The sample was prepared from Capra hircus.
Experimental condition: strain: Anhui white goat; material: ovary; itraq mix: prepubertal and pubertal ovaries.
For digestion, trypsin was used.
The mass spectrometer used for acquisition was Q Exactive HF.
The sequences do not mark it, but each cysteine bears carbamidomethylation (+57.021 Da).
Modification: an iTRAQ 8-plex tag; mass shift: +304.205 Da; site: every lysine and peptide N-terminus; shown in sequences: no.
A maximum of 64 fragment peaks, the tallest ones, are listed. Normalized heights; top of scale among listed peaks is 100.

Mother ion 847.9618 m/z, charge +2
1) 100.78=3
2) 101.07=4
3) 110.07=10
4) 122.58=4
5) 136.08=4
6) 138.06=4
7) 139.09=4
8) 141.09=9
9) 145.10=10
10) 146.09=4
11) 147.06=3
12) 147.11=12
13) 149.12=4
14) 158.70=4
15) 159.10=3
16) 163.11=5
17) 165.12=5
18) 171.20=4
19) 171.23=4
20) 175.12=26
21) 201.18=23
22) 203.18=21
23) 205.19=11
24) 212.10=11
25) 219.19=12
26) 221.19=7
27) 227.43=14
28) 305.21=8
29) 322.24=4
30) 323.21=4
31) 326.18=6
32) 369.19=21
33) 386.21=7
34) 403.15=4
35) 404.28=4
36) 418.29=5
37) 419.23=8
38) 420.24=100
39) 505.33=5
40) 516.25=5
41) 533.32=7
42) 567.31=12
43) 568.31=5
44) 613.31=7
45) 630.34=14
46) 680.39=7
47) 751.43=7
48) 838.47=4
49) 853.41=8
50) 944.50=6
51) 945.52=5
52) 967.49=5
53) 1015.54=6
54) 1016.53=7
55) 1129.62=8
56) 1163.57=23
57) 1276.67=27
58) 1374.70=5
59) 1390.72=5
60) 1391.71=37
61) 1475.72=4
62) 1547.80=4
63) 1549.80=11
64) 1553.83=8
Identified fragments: 175.12 y1 +R, 386.21 y3 +PN, 630.34 y5 +PF, 944.50 y8 +SQV, 1015.54 y9 +A, 420.24 b1 +N[+0.9840], 567.31 b2 +F, 680.39 b3 +L, 751.43 b4 +A, 838.47 b5 +S, 369.19 y3-NH3, 516.25 y4-NH3, 613.31 y5-NH3, 101.07 immonium Q
Putative peptide: N[+0.9840]FLASQVPFPNR
Confidence in the match: 0.95
Alternatives: none close
Mods: deamidation on N1; Share of listed intensity explained: 35%; Bond coverage: 8 of 11; From protein: 3-hydroxyacyl-CoA dehydrogenase type-2 (HSD17B10, A0A452F0G2); Position in protein: 215-226